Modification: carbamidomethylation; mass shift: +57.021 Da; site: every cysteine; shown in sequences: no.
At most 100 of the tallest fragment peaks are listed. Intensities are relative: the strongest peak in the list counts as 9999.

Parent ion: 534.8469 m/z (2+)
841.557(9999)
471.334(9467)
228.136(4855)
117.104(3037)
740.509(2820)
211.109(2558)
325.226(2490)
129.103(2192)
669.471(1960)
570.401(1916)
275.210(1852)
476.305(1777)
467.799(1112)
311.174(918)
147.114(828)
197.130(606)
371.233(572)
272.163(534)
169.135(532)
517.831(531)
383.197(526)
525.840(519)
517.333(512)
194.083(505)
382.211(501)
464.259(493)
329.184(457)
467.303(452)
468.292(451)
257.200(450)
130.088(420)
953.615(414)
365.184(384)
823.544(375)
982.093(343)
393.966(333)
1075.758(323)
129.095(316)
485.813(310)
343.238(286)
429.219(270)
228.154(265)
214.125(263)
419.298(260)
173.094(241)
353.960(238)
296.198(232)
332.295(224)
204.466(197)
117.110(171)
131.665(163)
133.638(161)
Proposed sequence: VQTAVVPVKK - 99%
Mods: none
Molecular formula: C49H89N13O13
Share of listed intensity explained: 80%
Bonds covered: 7 of 9
From protein: Nuclear inhibitor of protein phosphatase 1 (PPP1R8, Q12972)
Residues: 226-235
Species: Homo sapiens
Stretches of unproven order: V1-Q2, P7-V8
Ion assignments: y1 147.114, y2 275.210, y4 471.334, y5 570.401, y6 669.471, y7 740.509, y8 841.557, b2 228.136, b3 329.184, y1-H2O 129.103, y1-NH3 130.088, y2-H2O 257.200, y8-H2O 823.544, y9-H2O^2+ 476.305, b2-NH3 211.109, b3-H2O 311.174, b4-H2O 382.211, b4-NH3 383.197, parent-H2O^2+ 525.840, int. VP-CO 169.135, int. TA 173.094, int. VP 197.130, int. TAV 272.163, int. VVP 296.198, int. PVK 325.226, int. TAVV 371.233

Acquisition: The sample comes from Homo sapiens. How were the ions fragmented? By HCD.